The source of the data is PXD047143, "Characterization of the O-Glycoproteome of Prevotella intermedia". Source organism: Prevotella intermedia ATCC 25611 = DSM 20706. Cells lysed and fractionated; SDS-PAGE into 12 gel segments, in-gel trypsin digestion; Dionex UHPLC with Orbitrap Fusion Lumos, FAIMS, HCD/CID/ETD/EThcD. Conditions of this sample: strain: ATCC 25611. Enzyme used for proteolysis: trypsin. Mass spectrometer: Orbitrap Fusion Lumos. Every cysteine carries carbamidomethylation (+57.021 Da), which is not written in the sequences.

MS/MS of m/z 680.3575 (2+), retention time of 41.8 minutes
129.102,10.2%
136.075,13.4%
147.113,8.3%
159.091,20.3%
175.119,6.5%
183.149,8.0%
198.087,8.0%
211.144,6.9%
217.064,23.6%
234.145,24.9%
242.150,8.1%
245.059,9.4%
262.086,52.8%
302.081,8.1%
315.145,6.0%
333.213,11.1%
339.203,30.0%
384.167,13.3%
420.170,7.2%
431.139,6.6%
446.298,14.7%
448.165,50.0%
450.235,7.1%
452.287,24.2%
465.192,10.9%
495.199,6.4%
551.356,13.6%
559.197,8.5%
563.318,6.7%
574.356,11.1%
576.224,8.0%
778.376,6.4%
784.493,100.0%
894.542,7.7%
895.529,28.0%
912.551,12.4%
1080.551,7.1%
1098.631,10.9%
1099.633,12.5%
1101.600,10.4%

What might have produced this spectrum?
1. M[Oxidation]NWQPIQLVSK (almost certain, 99%)

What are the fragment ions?
129.102: y1-H2O
147.113: y1
159.091: imm(W)
183.149: internal-PI-CO
198.087: b2-CH4SO
211.144: internal-PI
234.145: y2
242.150: internal-IQ
245.059: b2-NH3
262.086: b2
315.145: internal-WQ
333.213: y3
339.203: internal-QPI
384.167: b3-CH4SO
420.170: a3
431.139: b3-NH3
446.298: y4
448.165: b3
452.287: internal-PIQL
551.356: internal-PIQLV
559.197: b4-NH3
574.356: y5
576.224: b4
784.493: y7
894.542: y8-H2O
895.529: y8-NH3
912.551: y8
1098.631: y9
1099.633: y9 iso1

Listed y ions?
y1, y2, y3, y4, y5, y7, y8 and y9.

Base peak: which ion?
mz=784.493; ion=y7; description=the last 7 residues (PIQLVSK), charge 1+